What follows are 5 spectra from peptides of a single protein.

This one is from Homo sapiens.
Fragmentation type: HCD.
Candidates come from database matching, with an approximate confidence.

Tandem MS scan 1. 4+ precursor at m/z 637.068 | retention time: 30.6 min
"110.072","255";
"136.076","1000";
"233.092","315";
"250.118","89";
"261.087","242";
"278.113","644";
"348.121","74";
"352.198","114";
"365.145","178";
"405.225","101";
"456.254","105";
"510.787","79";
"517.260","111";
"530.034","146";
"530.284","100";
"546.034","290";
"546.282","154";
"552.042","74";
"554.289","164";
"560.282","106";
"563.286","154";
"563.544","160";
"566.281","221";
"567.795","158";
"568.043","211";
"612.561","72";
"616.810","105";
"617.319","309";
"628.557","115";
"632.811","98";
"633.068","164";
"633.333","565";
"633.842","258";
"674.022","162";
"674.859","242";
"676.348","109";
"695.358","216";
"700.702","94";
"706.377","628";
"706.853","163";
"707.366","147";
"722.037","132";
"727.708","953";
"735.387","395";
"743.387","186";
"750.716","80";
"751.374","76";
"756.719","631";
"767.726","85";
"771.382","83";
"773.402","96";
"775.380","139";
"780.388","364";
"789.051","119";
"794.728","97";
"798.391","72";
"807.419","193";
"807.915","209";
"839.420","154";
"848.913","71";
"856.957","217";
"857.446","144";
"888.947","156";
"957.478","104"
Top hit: YNSPGLHVQHM(ox)GTSHGITRPSPR (prob. 0.99)
What each peak is: 136.08 imm. Y, 727.71 y20³⁺, 278.11 b2, 756.72 y21³⁺, 633.33 y12²⁺, 546.03 y20⁴⁺, 110.07 imm. H, 261.09 b2-NH3, 674.86 y13-CH4SO²⁺, 695.36 y19³⁺, 807.92 y15-CH4SO²⁺ M+1, 807.42 y15-CH4SO²⁺, 743.39 y14-CH4SO²⁺, 365.15 b3, 706.85 y13²⁺, 888.95 y16²⁺, 546.28 y20⁴⁺ M+1, 839.42 y15²⁺, 775.38 y14²⁺, 517.26 y14³⁺, 676.35 y18³⁺, 456.25 y4, 957.48 y17²⁺, 405.23 PGLH internal, 632.81 precursor-NH3⁴⁺, 794.73 y22³⁺, 250.12 a2, 510.79 y9²⁺, 348.12 b3-NH3

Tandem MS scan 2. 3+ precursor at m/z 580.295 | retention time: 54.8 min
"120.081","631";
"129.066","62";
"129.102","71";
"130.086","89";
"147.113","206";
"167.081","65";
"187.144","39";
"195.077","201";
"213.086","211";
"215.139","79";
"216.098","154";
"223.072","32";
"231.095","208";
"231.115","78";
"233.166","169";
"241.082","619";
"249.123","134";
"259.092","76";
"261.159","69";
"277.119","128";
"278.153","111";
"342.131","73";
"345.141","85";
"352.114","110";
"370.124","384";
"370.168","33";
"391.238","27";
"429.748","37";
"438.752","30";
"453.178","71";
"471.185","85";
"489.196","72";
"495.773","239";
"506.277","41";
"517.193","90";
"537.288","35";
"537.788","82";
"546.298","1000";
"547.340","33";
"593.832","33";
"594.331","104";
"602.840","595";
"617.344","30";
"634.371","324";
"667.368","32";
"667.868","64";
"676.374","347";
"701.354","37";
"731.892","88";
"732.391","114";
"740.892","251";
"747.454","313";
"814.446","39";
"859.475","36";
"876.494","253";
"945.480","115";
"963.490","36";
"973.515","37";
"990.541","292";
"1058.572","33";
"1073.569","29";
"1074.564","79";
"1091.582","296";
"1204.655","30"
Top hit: EEEFLTNELSRKLM (prob. 0.99)
What each peak is: 546.30 y9²⁺, 120.08 imm. F, 241.08 b2-H2O, 602.84 y10²⁺, 370.12 b3-H2O, 676.37 y11²⁺, 634.37 y5, 747.45 y6, 1091.58 y9, 990.54 y8, 876.49 y7, 740.89 y12²⁺, 495.77 y8²⁺, 231.10 a2, 233.17 FL-CO internal, 216.10 TN internal, 249.12 EF-CO internal, 277.12 EF internal, 732.39 y12-H2O²⁺ M+1, 594.33 y10-NH3²⁺, 517.19 b4-H2O, 731.89 y12-H2O²⁺, 345.14 TNE internal, 537.79 y9-NH3²⁺, 215.14 LT internal, 1074.56 y9-NH3, 259.09 b2, 261.16 FL internal, 187.14 LT-CO internal, 973.52 y8-NH3, 429.75 y7-H2O²⁺, 859.48 y7-NH3, 537.29 y9-H2O²⁺, 593.83 y10-H2O²⁺, 547.34 y4, 667.37 y11-H2O²⁺, 438.75 y7²⁺, 617.34 y5-NH3, 1073.57 y9-H2O, 391.24 y3

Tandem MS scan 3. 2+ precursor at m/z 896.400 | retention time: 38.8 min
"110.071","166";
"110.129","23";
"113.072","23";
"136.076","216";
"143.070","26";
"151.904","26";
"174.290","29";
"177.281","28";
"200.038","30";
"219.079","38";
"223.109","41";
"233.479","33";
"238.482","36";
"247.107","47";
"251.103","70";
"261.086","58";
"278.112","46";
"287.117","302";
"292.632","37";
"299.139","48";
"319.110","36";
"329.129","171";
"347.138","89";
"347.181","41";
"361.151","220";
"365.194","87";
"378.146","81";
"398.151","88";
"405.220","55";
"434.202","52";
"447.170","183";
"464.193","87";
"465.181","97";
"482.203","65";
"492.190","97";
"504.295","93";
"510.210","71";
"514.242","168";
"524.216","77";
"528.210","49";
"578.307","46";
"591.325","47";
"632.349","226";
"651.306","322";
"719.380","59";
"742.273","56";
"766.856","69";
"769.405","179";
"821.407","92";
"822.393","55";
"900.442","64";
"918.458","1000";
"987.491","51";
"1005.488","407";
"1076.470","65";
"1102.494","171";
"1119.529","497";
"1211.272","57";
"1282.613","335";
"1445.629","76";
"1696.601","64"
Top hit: AGMSYYNSPGLHVQHM (prob. 0.99)
What each peak is: 918.46 y8, 1119.53 y10, 1005.49 y9, 1282.61 y11, 651.31 y5, 287.12 y2, 632.35 PGLHVQ internal, 136.08 imm. Y, 1102.49 y10-NH3, 329.13 b4-H2O, 514.24 y4, 110.07 imm. H, 492.19 b5-H2O, 504.30 PGLHV internal, 821.41 y7, 347.14 b4, 398.15 y3-NH3, 365.19 HVQ internal, 510.21 b5, 251.10 SY internal, 766.86 y13²⁺, 987.49 y9-H2O, 528.21 SYYN internal, 278.11 YN internal, 223.11 SY-CO internal, 219.08 MS internal

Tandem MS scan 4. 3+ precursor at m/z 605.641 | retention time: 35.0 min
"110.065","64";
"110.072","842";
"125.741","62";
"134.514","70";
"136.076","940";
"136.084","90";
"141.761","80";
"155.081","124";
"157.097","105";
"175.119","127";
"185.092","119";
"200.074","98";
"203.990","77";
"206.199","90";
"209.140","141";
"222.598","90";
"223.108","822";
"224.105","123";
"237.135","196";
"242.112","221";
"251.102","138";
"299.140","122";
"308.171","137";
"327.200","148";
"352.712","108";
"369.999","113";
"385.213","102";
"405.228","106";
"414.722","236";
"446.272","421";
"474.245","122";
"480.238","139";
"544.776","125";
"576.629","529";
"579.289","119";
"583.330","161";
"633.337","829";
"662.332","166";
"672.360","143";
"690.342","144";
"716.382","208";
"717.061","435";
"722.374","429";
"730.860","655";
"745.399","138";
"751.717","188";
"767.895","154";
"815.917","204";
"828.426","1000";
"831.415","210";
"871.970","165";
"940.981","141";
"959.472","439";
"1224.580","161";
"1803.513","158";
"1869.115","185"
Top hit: SPGLHVQHMGTSHGITR (prob. 0.99)
What each peak is: 828.43 y8, 110.07 imm. H, 730.86 y13²⁺, 576.63 y16³⁺, 959.47 y9, 446.27 y4, 414.72 y8²⁺, 242.11 b3, 815.92 y15²⁺, 662.33 y12²⁺, 1224.58 y11, 583.33 y5, 480.24 y9²⁺, 308.17 GLH internal, 175.12 y1, 224.11 b3-H2O, 474.25 b5-H2O, 185.09 b2, 157.10 a2

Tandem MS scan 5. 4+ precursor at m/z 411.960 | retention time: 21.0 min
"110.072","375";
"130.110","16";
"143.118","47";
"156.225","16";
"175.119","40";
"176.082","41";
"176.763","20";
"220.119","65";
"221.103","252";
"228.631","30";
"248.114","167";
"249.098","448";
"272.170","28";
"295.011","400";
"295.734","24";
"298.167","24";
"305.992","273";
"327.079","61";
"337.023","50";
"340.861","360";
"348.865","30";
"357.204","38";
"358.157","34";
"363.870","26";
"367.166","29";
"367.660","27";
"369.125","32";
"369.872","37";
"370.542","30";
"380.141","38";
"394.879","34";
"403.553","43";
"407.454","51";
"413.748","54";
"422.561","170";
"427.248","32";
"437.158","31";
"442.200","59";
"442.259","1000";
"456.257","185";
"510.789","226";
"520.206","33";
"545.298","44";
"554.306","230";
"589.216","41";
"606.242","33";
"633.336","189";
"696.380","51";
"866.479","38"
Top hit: (pyro)-QHMGTSHGITRPSPR (prob. 0.90)
What each peak is: 442.26 y8²⁺, 249.10 b2, 110.07 imm. H, 340.86 y9³⁺, 221.10 a2, 554.31 y10²⁺, 510.79 y9²⁺, 633.34 y12²⁺, 456.26 y4, 422.56 y12³⁺, 220.12 y4-NH3²⁺, 413.75 y7²⁺, 696.38 y6-NH3, 407.45 precursor-H2O⁴⁺, 545.30 y10-H2O²⁺, 403.55 y11³⁺, 175.12 y1, 380.14 b3, 866.48 y8-NH3, 357.20 y6²⁺, 369.87 y10³⁺, 520.21 b5-H2O, 437.16 b4, 228.63 y4²⁺, 272.17 y2, 298.17 y5-NH3²⁺

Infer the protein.
Coiled-coil domain-containing protein 6 (CCDC6, Q16204).

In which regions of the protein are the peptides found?
EEEFLTNELSRKLM (137-150), AGMSYYNSPGLHVQHM (388-403), YNSPGLHVQHMGTSHGITRPSPR (393-415), SPGLHVQHMGTSHGITR (395-411), QHMGTSHGITRPSPR (401-415).

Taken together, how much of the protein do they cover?
42 of 474 residues, which is 9%.